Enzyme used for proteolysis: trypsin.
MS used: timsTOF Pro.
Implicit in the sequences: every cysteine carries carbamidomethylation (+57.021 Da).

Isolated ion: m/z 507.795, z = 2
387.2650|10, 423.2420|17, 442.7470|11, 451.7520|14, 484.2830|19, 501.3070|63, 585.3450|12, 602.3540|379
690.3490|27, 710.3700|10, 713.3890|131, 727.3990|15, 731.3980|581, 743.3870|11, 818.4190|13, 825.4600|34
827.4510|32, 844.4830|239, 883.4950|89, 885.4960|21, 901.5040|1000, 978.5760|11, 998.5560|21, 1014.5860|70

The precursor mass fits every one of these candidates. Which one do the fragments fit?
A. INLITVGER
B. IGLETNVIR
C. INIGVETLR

Final answer: B, IGLETNVIR. b and y ions matched: 1 for A, 7 for B and 2 for C.

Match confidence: firm
Fragment ions: 387.2650 is y3, 501.3070 is y4, 602.3540 is y5, 731.3980 is y6, 844.4830 is y7, 901.5040 is y8, 727.3990 is b7, 484.2830 is y4-17, 585.3450 is y5-17, 713.3890 is y6-18, 827.4510 is y7-17, 883.4950 is y8-18, 442.7470 is y8-17(2+), 710.3700 is b7-17, 1014.5860 is p